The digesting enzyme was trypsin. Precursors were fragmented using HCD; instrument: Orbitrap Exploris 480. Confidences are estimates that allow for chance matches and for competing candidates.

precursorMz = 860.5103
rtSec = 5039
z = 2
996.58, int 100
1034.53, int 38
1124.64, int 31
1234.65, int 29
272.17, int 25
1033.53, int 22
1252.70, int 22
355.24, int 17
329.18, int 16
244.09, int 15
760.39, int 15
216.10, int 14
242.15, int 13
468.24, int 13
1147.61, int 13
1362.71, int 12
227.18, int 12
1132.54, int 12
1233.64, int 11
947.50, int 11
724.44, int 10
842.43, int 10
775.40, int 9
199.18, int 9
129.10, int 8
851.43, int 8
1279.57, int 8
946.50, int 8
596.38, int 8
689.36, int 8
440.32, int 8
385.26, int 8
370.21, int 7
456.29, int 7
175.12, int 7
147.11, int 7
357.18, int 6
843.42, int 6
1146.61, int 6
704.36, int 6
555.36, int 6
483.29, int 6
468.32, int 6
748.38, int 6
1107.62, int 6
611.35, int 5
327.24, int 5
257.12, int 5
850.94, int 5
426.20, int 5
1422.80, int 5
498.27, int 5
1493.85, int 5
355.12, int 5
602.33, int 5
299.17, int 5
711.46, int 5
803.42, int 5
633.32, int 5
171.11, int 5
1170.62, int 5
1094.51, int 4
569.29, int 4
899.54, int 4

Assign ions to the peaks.
y1+ +R (175.12) | y2+ +P (272.17) | y3+ +I (385.26) | y4+ +A (456.29) | y5+ +V (555.36) | y7+ +GV (711.46) | y9+ +TS (899.54) | y10+ +P (996.58) | y11+ +Q (1124.64) | y12+ +Q (1252.70) | y14+ +GL (1422.80) | y15+ +A (1493.85) | b2+ +IL (227.18) | b4+ +AG (355.24) | b5+ +L (468.32) | b6+ +Q (596.38) | b7+ +Q (724.44) | y11-NH3+ (1107.62) | a2+ (199.18) | a4+ (327.24) | a5+ (440.32) | internal GL (171.11) | internal LQ (242.15) | internal QQ (257.12) | internal GLQ (299.17) | internal LQQ (370.21)

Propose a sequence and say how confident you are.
{"ILAGLQQPTSGVVAIPR": "confident"}

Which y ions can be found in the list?
y1, y2, y3, y4, y5, y7, y9, y10, y11, y12, y14 and y15.

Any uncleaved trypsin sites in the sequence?
No missed sites.

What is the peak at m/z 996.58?
mz=996.58; ion=y10+; description=the last 10 residues (PTSGVVAIPR), charge 1+

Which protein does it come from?
Probable ATP-binding protein YbiT (yheS_3, A0A6N2VBF4, Bacteroides intestinalis), residues 46 to 62; it is shared, with other genes numbering 7.